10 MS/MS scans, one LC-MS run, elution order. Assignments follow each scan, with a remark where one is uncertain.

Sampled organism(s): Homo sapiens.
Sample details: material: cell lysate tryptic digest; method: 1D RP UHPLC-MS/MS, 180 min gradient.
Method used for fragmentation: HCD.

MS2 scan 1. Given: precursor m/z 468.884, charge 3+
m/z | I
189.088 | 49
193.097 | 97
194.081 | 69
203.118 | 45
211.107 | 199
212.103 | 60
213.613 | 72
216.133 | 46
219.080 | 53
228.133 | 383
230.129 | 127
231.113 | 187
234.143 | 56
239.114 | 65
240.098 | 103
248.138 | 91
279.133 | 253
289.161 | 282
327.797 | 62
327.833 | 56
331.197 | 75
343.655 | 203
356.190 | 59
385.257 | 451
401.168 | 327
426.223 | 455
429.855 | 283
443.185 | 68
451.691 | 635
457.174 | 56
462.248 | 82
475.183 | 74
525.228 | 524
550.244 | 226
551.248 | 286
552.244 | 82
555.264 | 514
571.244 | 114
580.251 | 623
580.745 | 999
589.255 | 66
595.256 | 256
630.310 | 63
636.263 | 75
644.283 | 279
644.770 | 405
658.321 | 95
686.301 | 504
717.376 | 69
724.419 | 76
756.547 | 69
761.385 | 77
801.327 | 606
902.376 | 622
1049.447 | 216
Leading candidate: VQQFTDMEHNR
P(correct): 99%
Runners-up: nothing close
Order taken from the database: V1-Q2, N10-R11
Peak annotations: y2+ (289.16) | y3+ (426.22) | y3++ (213.61) | y4+ (555.26) | y5+ (686.30) | y5++ (343.66) | y6+ (801.33) | y6++ (401.17) | y7+ (902.38) | y7++ (451.69) | y8+ (1049.45) | y8++ (525.23) | y9++ (589.26) | b2+ (228.13) | b3+ (356.19) | y7-NH3++ (443.19) | y9-H2O++ (580.25) | y9-NH3++ (580.75) | y10-H2O++ (644.28) | y10-NH3++ (644.77) | b2-NH3+ (211.11)

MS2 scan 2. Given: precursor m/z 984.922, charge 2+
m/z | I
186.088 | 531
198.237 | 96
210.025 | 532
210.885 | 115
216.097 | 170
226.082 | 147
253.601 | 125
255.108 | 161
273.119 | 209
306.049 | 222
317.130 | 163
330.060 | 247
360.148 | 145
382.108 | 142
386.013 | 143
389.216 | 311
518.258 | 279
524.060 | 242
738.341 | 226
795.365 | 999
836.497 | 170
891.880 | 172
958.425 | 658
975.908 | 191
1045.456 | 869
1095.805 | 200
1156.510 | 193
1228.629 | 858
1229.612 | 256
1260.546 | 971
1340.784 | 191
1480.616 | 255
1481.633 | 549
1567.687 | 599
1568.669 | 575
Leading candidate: GQSQSGYSQSYGGYENQK selected as M+1
P(correct): 90%
Runners-up: nothing close
Order taken from the database: G1-Q2, Q4-S5, G6-Y7, S8-Q9, G13-Y14, N16-K18
Peak annotations: y3+ (389.22) | y4+ (518.26) | y6+ (738.34) | y7+ (795.37) | y8+ (958.43) | y9+ (1045.46) | y11+ (1260.55) | y13+ (1480.62) | y16++ (891.88) | b2+ (186.09) | b3+ (273.12) | b3-H2O+ (255.11) | prec-NH3++ (975.91) | QS internal (216.10)

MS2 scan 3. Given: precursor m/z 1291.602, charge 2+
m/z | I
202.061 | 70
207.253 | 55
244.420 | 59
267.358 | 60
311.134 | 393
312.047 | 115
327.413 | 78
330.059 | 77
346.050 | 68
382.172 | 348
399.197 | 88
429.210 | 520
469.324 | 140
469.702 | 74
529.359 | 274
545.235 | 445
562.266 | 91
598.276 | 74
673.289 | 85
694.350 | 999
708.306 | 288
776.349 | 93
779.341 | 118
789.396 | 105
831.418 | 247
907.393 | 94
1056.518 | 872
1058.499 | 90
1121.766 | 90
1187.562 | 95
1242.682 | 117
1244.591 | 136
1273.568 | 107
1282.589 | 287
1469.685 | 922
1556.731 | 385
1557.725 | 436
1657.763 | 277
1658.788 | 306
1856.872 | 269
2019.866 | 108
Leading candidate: QQAAYYAQTSPQGMPQHPPAPQGQ selected as M+1
P(correct): 85%
Runners-up: nothing close
Order taken from the database: Q1-A4, A7-Q8, P11-Q12, P15-Q16, P18-A20, P21-Q24
Peak annotations: y4+ (429.21) | y7+ (694.35) | y8+ (831.42) | y10+ (1056.52) | y11+ (1187.56) | y12+ (1244.59) | y14+ (1469.69) | y15+ (1556.73) | y16+ (1657.76) | y18+ (1856.87) | b4+ (399.20) | b5+ (562.27) | b3-NH3+ (311.13) | b4-NH3+ (382.17) | b5-NH3+ (545.24) | b6-NH3+ (708.31) | b7-NH3+ (779.34) | b8-NH3+ (907.39) | prec-NH3++ (1282.59) | y15+ iso1 (1557.73)

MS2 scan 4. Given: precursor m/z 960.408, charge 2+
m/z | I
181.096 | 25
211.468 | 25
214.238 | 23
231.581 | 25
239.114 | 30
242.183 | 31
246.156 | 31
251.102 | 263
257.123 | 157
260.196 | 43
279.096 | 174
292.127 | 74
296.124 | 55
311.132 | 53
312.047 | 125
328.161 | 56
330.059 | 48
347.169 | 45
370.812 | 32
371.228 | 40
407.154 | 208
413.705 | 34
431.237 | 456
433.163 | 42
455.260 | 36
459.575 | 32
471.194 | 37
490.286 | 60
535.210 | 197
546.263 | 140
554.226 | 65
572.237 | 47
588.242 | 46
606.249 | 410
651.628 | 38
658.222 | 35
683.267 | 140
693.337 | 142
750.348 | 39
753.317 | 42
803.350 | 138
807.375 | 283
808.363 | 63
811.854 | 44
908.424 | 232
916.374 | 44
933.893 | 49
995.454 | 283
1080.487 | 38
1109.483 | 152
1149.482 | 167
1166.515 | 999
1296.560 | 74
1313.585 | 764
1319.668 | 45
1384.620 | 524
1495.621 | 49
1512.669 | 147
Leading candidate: DYQQAFGNSTGGFDGQAR selected as M+1
P(correct): 90%
Runners-up: nothing close
Order taken from the database: D1-Y2, G15-Q16, A17-R18
Peak annotations: y2+ (246.16) | y4+ (431.24) | y5+ (546.26) | y6+ (693.34) | y7+ (750.35) | y8+ (807.38) | y9+ (908.42) | y10+ (995.45) | y11+ (1109.48) | y12+ (1166.52) | y13+ (1313.59) | y14+ (1384.62) | y15+ (1512.67) | b2+ (279.10) | b3+ (407.15) | b4+ (535.21) | b5+ (606.25) | b6+ (753.32) | y12-NH3+ (1149.48) | y13-NH3+ (1296.56) | y16-H2O++ (811.85) | b5-H2O+ (588.24) | a2+ (251.10) | QQ internal (257.12) | YQ internal (292.13) | QQA internal (328.16) | QAF internal (347.17)

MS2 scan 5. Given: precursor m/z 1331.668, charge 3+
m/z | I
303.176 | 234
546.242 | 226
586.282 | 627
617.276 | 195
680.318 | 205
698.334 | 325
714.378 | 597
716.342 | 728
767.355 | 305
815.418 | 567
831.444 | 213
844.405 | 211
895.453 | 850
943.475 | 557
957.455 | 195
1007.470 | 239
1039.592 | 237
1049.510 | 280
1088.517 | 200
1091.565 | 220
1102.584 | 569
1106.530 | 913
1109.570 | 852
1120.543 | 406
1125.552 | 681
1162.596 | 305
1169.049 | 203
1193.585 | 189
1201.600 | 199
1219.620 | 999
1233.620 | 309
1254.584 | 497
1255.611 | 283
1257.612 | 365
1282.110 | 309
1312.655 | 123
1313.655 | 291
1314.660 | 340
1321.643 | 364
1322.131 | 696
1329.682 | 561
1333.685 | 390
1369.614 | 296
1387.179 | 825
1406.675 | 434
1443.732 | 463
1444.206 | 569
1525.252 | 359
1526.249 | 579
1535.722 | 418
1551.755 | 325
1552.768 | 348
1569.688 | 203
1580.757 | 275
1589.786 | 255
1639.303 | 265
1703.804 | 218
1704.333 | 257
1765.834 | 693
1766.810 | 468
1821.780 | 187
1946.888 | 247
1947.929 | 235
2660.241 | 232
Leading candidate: VAVSTEEVQYLIPPESQVEKPVAEDEPAAGDKPAAAEQ selected as M+1
P(correct): 90%
Runners-up: nothing close
Order taken from the database: V1-E7, P14-E15, S16-K20, A23-E24, P27-A28, A29-D31, P33-Q38
Peak annotations: y6+ (586.28) | y7+ (714.38) | y10+ (957.46) | y12+ (1125.55) | y13+ (1254.58) | y14+ (1369.61) | y16+ (1569.69) | y18+ (1765.83) | y23++ (1169.05) | y25++ (1282.11) | y26+ (2660.24) | y27++ (1387.18) | y28++ (1443.73) | y29++ (1525.25) | b7+ (716.34) | b8+ (815.42) | b9+ (943.48) | b10+ (1106.53) | b11+ (1219.62) | b21++ (1162.60) | y26-H2O++ (1321.64) | y26-NH3++ (1322.13) | y30-NH3++ (1580.76) | b7-H2O+ (698.33) | b10-H2O+ (1088.52) | b11-H2O+ (1201.60)

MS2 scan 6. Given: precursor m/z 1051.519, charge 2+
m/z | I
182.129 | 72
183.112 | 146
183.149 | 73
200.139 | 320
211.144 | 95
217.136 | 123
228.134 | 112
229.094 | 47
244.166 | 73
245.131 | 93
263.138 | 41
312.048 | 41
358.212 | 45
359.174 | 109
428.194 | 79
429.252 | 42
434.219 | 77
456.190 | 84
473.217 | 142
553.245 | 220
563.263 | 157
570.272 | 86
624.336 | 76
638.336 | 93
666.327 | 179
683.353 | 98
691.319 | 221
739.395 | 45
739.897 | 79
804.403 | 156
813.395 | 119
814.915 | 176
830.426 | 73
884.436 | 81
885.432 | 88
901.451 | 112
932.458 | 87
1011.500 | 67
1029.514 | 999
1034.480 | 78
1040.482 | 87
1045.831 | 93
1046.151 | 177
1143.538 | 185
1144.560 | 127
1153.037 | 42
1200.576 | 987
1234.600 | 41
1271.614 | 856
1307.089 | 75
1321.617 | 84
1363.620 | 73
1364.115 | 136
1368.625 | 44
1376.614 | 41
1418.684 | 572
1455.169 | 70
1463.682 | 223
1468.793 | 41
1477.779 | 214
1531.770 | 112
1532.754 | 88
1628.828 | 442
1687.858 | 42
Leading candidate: MLNNPLFAGNPQLQEQMR selected as M+1
P(correct): 90%
Runners-up: nothing close
Order taken from the database: M1-L2, G9-N10, Q16-R18
Peak annotations: y3+ (434.22) | y4+ (563.26) | y5+ (691.32) | y6+ (804.40) | y7+ (932.46) | y8+ (1029.51) | y10+ (1200.58) | y11+ (1271.61) | y12+ (1418.68) | y13+ (1531.77) | y14+ (1628.83) | y14++ (814.92) | b2+ (245.13) | b3+ (359.17) | b4+ (473.22) | b5+ (570.27) | b6+ (683.35) | b7+ (830.43) | b8+ (901.45) | y8-H2O+ (1011.50) | b4-NH3+ (456.19) | b5-NH3+ (553.25) | b6-NH3+ (666.33) | b7-NH3+ (813.40) | b8-NH3+ (884.44) | a2+ (217.14) | PL-CO internal (183.15) | LN-CO internal (200.14) | PL internal (211.14) | LN internal (228.13) | NN internal (229.09) | PLF internal (358.21) | PLFA internal (429.25) | b8-NH3+ iso1 (885.43)

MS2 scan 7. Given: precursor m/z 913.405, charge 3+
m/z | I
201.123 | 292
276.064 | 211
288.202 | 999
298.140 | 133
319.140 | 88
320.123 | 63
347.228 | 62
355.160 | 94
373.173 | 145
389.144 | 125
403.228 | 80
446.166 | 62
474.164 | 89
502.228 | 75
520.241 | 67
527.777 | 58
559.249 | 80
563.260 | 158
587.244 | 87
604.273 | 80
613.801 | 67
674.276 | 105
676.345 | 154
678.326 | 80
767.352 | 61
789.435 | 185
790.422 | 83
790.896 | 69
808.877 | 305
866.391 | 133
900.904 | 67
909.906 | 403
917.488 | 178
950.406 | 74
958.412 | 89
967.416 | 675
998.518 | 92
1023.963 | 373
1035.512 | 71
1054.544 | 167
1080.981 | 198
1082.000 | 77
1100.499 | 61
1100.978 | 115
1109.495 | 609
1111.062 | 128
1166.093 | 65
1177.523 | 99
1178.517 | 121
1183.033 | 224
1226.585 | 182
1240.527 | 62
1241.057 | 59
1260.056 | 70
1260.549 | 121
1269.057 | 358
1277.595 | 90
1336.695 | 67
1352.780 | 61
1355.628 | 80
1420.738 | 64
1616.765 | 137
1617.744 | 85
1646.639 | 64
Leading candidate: SIGDFGNLDSDGGFEGDHQLLC[Carbamidomethyl]DIR selected as M+1
P(correct): 90%
Runners-up: nothing close
Order taken from the database: S1-I2, G12-F14, G16-D17, I24-R25
Peak annotations: y2+ (288.20) | y3+ (403.23) | y4+ (563.26) | y5+ (676.35) | y6+ (789.44) | y7+ (917.49) | y8+ (1054.54) | y8++ (527.78) | y10+ (1226.59) | y10++ (613.80) | y11+ (1355.63) | y11++ (678.33) | y14+ (1616.77) | y14++ (808.88) | y15++ (866.39) | y16++ (909.91) | y17++ (967.42) | y18++ (1023.96) | y19++ (1080.98) | y20++ (1109.50) | y21++ (1183.03) | y22++ (1240.53) | y23++ (1269.06) | b2+ (201.12) | b4+ (373.17) | b5+ (520.24) | y16-H2O++ (900.90) | y17-H2O++ (958.41) | y20-H2O++ (1100.50) | y20-NH3++ (1100.98) | y23-H2O++ (1260.06) | y23-NH3++ (1260.55) | b4-H2O+ (355.16) | b5-H2O+ (502.23) | b6-H2O+ (559.25) | b7-NH3+ (674.28) | C[Carbamidomethyl]D internal (276.06) | FGN internal (319.14) | GDF internal (320.12)

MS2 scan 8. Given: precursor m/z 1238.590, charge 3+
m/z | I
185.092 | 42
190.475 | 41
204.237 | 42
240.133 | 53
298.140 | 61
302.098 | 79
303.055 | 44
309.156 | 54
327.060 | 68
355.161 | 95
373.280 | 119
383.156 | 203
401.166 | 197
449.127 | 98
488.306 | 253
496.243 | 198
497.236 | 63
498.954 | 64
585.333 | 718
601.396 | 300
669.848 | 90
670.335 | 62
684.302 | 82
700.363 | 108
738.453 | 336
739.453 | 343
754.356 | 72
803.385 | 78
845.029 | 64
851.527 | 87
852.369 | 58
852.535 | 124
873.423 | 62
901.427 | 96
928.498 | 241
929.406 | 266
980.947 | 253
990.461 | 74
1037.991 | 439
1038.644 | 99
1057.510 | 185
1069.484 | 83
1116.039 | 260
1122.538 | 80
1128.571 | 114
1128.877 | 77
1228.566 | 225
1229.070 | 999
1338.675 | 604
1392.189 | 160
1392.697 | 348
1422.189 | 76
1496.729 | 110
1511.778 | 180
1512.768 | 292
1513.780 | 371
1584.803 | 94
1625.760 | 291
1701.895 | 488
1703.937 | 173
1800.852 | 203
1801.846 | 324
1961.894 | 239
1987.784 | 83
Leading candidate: YYQLMKTALKEDGVLC[Carbamidomethyl]C[Carbamidomethyl]Q[Deamidated]GEC[Carbamidomethyl]QWLHLDLIK
P(correct): 60%
Runners-up: YYQLMKTALKEDGVLC[Carbamidomethyl]C[Carbamidomethyl]QGEC[Carbamidomethyl]Q[Deamidated]WLHLDLIK - 30%
Peak annotations (best match): y3+ (373.28) | y4+ (488.31) | y5+ (601.40) | y6+ (738.45) | y7+ (851.53) | y12+ (1511.78) | y14+ (1800.85) | y15++ (980.95) | y20-H2O++ (1228.57) | y20-NH3++ (1229.07) | EDG internal (302.10) | EDGV internal (401.17) | y14+ iso1 (1801.85)

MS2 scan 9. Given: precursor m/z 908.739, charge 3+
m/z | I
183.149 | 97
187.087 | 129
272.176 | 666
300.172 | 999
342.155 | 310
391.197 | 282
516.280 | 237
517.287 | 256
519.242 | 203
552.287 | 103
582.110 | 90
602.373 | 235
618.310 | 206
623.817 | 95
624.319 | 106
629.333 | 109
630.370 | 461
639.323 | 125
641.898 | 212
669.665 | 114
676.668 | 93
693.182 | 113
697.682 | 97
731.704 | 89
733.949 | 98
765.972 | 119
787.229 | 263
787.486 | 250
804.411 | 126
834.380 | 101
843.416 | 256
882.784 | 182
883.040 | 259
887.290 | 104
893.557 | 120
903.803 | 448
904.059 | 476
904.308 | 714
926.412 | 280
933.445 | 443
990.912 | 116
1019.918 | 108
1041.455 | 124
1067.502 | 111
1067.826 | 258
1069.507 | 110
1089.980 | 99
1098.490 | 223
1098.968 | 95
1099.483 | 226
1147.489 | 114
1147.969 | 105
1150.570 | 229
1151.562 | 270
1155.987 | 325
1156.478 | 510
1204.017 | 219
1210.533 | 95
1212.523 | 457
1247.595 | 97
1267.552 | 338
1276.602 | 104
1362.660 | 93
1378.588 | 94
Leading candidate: LWLDN[Deamidated]TENDLNQGDDHGFSPLHW
P(correct): 55%
Runners-up: LWLDNTENDLNQGDDHGFSPLHW selected as M+1 - 45%
Peak annotations (best match): y2+ (342.16) | y4+ (552.29) | y5+ (639.32) | y7+ (843.42) | y10+ (1210.53) | y11+ (1267.55) | y16++ (926.41) | y18++ (1041.46) | y19++ (1098.97) | y20++ (1156.48) | b2+ (300.17) | y1-H2O+ (187.09) | y12-NH3+ (1378.59) | y20-H2O++ (1147.49) | y20-NH3++ (1147.97) | y21-H2O++ (1204.02) | a2+ (272.18)

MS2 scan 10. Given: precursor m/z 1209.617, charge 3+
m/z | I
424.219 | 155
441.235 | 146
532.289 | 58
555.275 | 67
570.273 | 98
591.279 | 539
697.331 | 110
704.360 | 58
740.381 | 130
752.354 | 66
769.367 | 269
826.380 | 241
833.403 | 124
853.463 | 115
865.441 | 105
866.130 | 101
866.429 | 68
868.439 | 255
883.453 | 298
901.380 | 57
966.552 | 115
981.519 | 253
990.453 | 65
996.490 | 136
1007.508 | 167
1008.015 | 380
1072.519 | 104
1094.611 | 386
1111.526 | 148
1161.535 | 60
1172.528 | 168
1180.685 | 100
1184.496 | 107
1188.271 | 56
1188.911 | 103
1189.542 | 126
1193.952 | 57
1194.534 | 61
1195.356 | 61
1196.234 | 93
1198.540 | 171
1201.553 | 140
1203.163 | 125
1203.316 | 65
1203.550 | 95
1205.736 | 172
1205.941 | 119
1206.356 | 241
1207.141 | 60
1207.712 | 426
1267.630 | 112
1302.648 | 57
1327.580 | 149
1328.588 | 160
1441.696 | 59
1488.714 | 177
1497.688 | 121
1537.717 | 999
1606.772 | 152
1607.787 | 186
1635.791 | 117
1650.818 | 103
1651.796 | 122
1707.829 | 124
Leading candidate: IIPTLEEGLQLPSPTATSQLPLESDAVEC[Carbamidomethyl]LNYQ
P(correct): 60%
Runners-up: nothing close
Peak annotations: b8+ (853.46) | b9+ (966.55) | b10+ (1094.61) | b11+ (1207.71)